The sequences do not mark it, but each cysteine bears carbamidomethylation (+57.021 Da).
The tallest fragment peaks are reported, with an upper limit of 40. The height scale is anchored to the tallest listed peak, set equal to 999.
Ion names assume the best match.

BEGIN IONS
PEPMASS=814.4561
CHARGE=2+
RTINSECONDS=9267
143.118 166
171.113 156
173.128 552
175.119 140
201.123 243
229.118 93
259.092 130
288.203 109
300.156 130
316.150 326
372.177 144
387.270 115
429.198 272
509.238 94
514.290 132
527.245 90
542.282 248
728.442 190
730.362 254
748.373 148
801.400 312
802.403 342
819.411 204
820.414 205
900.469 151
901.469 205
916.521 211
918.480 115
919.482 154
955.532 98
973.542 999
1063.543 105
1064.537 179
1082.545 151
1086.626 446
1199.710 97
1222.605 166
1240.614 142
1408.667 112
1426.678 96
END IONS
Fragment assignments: y1 (175.119), y2 (288.203), y3 (387.270), y7 (728.442), y9 (916.521), y10 (973.542), y11 (1086.626), y12 (1199.710), b2 (171.113), b3 (300.156), b4 (429.198), b5 (542.282), b9 (900.469), y10-H2O (955.532), a2 (143.118), a5 (514.290), int. VE-CO (201.123), int. VE (229.118), int. EE (259.092), int. EEL (372.177)
Peptide: AVEELLGTSGQGVVLR
Reliability: high
Next best: none in contention
Modified residues: none
Molecular formula: C70H122N20O24
Calculated monoisotopic mass: 1626.8941 Da
Cleavages seen: 10 of 15

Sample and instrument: Sample details: organism: Synechococcus; treatment: cyanophage infection. Peptides were produced with trypsin as the protease. MS/MS on Q Exactive, fragmentation by HCD.